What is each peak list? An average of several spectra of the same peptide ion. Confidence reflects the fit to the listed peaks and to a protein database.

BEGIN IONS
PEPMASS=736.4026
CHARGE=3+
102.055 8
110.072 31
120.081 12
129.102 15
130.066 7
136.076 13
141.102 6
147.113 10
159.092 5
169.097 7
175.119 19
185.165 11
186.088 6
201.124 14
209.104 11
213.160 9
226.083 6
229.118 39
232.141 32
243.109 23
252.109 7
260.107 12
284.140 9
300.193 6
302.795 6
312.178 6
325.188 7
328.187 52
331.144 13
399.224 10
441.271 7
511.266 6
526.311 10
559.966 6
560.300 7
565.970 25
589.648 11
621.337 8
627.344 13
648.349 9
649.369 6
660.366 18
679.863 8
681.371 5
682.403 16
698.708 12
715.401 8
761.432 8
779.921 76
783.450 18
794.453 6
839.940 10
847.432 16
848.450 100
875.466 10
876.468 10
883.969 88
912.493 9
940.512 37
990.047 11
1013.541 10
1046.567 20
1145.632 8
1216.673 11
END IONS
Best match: IDVLAHSLNQLRPELFEGR
P(correct): 0.99
Competing matches: none
Mods: none; Molecular formula: C98H159N29O29; Calculated mass: 2206.1859 Da; Cleavages seen: 11 of 18; Protein: HTH-type transcriptional regulator MlrA (mlrA, P33358); Taxon: Escherichia coli
Ions assigned: 848.450 = y14++ | 883.969 = y15++ | 779.921 = y13++ | 328.187 = b3 | 229.118 = b2 | 940.512 = y16++ | 232.141 = y2 | 110.072 = immonium H | 243.109 = internal NQ | 175.119 = y1 | 660.366 = y17+++ | 847.432 = y7 | 201.124 = a2 | 627.344 = y16+++ | 120.081 = immonium F | 698.708 = y18+++ | 209.104 = internal AH | 185.165 = internal VL-CO | 990.047 = y17++ | 399.224 = internal DVLA | 839.940 = y14-NH3++ | 213.160 = internal VL | 621.337 = y5 | 679.863 = y11++ | 102.055 = immonium E | 441.271 = b4 | 325.188 = b6++ | 649.369 = b6 | 300.193 = a3

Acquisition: Sample species: Escherichia coli. The fragments were produced by HCD.